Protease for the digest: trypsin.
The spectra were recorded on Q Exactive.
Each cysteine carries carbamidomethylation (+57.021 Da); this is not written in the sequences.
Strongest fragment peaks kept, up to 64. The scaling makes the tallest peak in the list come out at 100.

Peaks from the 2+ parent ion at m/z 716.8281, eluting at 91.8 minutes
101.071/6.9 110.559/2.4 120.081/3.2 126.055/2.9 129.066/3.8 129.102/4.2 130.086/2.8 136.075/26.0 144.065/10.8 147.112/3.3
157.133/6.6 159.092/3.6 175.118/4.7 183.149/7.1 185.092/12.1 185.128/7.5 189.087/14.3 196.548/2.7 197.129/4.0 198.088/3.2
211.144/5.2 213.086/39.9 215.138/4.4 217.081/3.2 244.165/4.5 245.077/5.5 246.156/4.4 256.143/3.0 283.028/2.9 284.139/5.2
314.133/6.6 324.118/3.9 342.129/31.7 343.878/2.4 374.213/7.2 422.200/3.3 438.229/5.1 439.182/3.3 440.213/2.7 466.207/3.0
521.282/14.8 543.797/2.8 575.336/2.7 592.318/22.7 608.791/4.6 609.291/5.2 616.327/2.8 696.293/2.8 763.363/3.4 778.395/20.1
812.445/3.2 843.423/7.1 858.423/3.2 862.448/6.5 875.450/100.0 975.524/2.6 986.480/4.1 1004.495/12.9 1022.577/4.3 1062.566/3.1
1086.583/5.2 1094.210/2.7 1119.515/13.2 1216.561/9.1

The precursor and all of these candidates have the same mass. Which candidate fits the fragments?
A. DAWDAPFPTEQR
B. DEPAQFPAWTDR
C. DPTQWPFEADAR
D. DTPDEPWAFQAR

The answer is DTPDEPWAFQAR, option D.

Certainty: 99%
Peak labels:
* 101.071 = immonium Q
* 120.081 = immonium F
* 159.092 = immonium W
* 175.118 = y1
* 185.092 = int. PD-CO
* 189.087 = a2
* 213.086 = int. PD
* 217.081 = b2
* 245.077 = int. DE
* 246.156 = y2
* 256.143 = int. PW-CO
* 284.139 = int. PW
* 314.133 = b3
* 324.118 = int. PDE-H2O
* 342.129 = int. PDE
* 374.213 = y3
* 438.229 = y7(2+)
* 439.182 = int. PDEP
* 521.282 = y4
* 592.318 = y5
* 608.791 = y10(2+)
* 609.291 = y10(2+) 13C
* 696.293 = int. PDEPWA
* 778.395 = y6
* 858.423 = y7-NH3
* 875.450 = y7
* 986.480 = y8-H2O
* 1004.495 = y8
* 1119.515 = y9
* 1216.561 = y10